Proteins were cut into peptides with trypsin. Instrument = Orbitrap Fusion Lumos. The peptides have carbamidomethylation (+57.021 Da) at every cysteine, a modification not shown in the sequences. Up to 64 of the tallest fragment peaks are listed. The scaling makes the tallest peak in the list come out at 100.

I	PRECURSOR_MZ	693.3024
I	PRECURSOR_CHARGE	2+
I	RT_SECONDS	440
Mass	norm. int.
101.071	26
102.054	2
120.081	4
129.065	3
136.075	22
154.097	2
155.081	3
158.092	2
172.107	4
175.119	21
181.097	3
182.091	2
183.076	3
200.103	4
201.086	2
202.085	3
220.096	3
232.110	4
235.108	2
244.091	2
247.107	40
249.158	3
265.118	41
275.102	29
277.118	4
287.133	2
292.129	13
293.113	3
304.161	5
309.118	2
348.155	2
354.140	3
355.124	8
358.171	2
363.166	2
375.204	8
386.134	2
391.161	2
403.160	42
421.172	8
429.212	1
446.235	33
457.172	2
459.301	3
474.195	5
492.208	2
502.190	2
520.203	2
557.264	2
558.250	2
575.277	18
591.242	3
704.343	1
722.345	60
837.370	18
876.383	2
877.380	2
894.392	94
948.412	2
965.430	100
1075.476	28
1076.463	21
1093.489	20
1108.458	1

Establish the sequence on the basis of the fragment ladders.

A precursor at m/z 693.3024 with charge 2+ means a neutral mass of 1384.590 Da.

y-ion ladder, read starting at the C-terminus, from H2O plus a proton (19.018):
y1 175.119: +156.101 = R
y2 304.161: +129.042 = E
y4 446.235: +142.074 = maybe A + A
y5 575.277: +129.042 = E
y6 722.345: +147.068 = F
y7 837.370: +115.025 = D
y8 894.392: +57.022 = G
y9 965.430: +71.038 = A
y10 1093.489: +128.059 = Q
Interval from the last y ion to the full peptide (MH+): 292.11 = tentatively E + Y, order unknown

b fragments, read from the N-terminus, starting with one proton (1.007):
b2 293.113: +292.106 = tentatively E + Y, order unknown
b3 421.172: +128.059 = Q
b4 492.208: +71.036 = A

These singly charged ions give only part of the sequence: <gap 292.106>QAGDFE<gap 142.074>ER.

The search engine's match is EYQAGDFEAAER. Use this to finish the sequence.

The gap of 292.106 is EY, calculated 292.106.
The gap of 142.074 is AA, calculated 142.074.
The whole peptide comes to 1384.590 Da, against 1384.590 measured.

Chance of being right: 99%
Fragment matches: 101.071 = immonium Q, 102.054 = a1, 120.081 = immonium F, 129.065 = internal AG, 136.075 = immonium Y, 158.092 = y1-NH3, 172.107 = internal QA-CO, 175.119 = y1, 183.076 = internal EA-H2O, 200.103 = internal QA, 201.086 = internal EA, 244.091 = internal AGD, 265.118 = a2, 275.102 = b2-H2O, 277.118 = internal FE, 287.133 = y2-NH3, 292.129 = internal YQ, 293.113 = b2, 304.161 = y2, 348.155 = internal FEA, 358.171 = y3-NH3, 363.166 = internal YQA, 391.161 = internal AGDF, 403.160 = b3-H2O, 421.172 = b3, 429.212 = y4-NH3, 446.235 = y4, 474.195 = b4-H2O, 492.208 = b4, 557.264 = y5-H2O, 558.250 = y5-NH3, 575.277 = y5, 722.345 = y6, 837.370 = y7, 876.383 = y8-H2O, 877.380 = y8-H2O isotope, 894.392 = y8, 948.412 = y9-NH3, 965.430 = y9, 1075.476 = y10-H2O, 1076.463 = y10-NH3, 1093.489 = y10